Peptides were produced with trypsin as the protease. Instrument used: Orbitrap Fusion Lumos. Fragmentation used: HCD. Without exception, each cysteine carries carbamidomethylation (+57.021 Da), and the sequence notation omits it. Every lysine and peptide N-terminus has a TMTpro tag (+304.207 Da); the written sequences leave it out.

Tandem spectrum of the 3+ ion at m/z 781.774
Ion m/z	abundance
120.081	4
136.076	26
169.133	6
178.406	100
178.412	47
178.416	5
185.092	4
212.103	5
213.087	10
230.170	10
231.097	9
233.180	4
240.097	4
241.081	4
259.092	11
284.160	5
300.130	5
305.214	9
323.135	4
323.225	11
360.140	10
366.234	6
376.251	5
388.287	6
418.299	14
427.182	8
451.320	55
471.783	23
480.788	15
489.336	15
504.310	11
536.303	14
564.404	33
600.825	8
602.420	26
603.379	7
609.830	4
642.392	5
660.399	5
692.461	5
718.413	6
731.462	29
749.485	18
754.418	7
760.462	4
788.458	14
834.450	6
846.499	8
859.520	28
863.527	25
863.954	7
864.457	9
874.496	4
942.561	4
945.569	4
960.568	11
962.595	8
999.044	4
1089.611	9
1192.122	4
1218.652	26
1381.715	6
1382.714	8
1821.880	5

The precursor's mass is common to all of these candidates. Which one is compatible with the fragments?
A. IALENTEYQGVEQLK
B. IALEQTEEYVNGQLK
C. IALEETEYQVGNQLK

The answer is B. Ion types: b and y; matched: 7 for A, 15 for B and 10 for C.

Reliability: secure, 99%
What each peak is:
imm Y 136.076
int. TE-18 213.087
int. TE 231.097
int. EE-18 241.081
int. EE 259.092
int. NGQ 300.130
intact tag 305.214
int. TEE 360.140
b1 418.299
y1 451.320
b2 489.336
y2 564.404
b3 602.420
y3 692.461
b4 731.462
y4 749.485
y5-17 846.499
b5 859.520
y5 863.527
b6-18 942.561
y6-17 945.569
b6 960.568
y6 962.595
b7 1089.611
b8 1218.652
b9 1381.715
b9 isotope 1382.714